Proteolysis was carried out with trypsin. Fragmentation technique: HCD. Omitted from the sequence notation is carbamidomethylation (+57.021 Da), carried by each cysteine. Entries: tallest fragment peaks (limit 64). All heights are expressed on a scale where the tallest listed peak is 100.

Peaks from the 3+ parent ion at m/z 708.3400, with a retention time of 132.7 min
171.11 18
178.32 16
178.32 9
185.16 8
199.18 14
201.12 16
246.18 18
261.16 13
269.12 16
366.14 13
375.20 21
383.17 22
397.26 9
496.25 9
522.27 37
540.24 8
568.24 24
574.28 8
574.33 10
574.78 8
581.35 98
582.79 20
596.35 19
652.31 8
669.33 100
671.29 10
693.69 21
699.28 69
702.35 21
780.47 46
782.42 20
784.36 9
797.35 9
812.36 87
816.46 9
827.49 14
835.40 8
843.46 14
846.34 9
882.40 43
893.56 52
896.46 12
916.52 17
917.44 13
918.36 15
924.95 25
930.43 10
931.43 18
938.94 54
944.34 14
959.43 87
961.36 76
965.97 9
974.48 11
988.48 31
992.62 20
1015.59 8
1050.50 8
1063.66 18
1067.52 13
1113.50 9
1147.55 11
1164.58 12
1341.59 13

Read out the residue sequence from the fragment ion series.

Precursor m/z 708.3400, charge 3+, neutral mass 2121.998 Da.

The y ladder begins at 19.018 (water plus a proton) and is read from the C-terminus:
y2 261.16: +242.14 = a gap, perhaps E + L/I, or K + N
y3 375.20: +114.04 = N
y4 522.27: +147.07 = F
y5 669.33: +147.06 = F
y6 782.42: +113.09 = L/I
y7 896.46: +114.04 = N
y9 1067.52: +171.06 = a gap, perhaps G + N
y10 1164.58: +97.06 = P
Remaining mass between the last y ion and MH+: 958.43 = residues not identified by this step

b ions read from the N-terminal end; the starting point is a proton (1.007):
b(n) 568.24: +567.23 = residues not identified by this step
b(n) 699.28: +131.04 = M
b(n) 812.36: +113.08 = L/I
b(n) 959.43: +147.07 = F
b(n) 1113.50: +154.07 = a gap, perhaps G + P
b(n) 1341.59: +228.09 = a gap, perhaps M + P, or N + N

Between the cleavages of b 1113.50 and y 1067.52, by the precursor mass: 57.01 = G
Between the cleavages of b 1113.50 and y 896.46, by the precursor mass: 114.05 = N

Result: [567.23]MLFPGNNLFFN[242.14], incomplete where a mass is shown. Mass does not tell L from I, so L stands for either.

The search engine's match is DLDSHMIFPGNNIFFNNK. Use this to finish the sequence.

DLDSH accounts for the 567.23 gap (calc. 567.229).
NK accounts for the 242.14 gap (calc. 242.138).
The whole peptide comes to 2121.994 Da, against 2121.998 measured.

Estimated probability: 0.99
Explained peaks: a2 (201.12), y2 (261.16), PGN internal (269.12), y3 (375.20), PGNN internal (383.17), PGNNI internal (496.25), y4 (522.27), a5 (540.24), b5 (568.24), y10-NH3 2+ (574.28), y10-NH3 2+ 13C (574.78), y10 2+ (582.79), y5-NH3 (652.31), y5 (669.33), b6 (699.28), y6 (782.42), a7 (784.36), b7 (812.36), y7 (896.46), a8 (931.43), y16-H2O 2+ (938.94), b8 (959.43), y9-NH3 (1050.50), y9 (1067.52), b10 (1113.50), y10-NH3 (1147.55), y10 (1164.58), b12 (1341.59)